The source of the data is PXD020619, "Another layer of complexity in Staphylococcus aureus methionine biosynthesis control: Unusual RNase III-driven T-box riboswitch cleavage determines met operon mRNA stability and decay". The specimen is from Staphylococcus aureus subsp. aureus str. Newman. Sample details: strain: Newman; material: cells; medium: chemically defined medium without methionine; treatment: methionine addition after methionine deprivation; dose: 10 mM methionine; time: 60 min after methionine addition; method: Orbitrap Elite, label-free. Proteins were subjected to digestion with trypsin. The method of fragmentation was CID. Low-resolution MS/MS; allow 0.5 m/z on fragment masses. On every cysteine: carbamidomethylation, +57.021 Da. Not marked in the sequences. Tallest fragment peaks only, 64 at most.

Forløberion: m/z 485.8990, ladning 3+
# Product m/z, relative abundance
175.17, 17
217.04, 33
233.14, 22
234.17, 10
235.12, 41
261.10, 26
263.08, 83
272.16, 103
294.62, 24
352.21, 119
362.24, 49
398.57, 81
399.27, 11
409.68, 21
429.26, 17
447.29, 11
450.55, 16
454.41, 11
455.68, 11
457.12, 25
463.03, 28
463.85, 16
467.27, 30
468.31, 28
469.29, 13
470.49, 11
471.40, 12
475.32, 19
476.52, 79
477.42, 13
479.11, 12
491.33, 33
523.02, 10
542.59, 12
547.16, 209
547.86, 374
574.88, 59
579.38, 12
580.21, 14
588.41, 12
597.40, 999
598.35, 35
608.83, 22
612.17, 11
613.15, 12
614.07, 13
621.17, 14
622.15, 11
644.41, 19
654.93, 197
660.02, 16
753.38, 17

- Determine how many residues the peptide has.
  The peptide is 11 residues long.

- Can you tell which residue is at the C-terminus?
  Arginine (R).

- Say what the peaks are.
  294.62 y4++ | 352.21 y5++ | 409.68 y6++ | 491.33 y7++ | 547.86 y8++ | 597.40 y9++ | 398.57 y9+++ | 654.93 y10++ | 263.08 b2 | 362.24 b3

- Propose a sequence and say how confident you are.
  FDVLYDDRQER
Match confidence: near certain

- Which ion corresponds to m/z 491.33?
  The signal at m/z 491.33 corresponds to y7++, namely the last 7 residues (YDDRQER), charge 2+.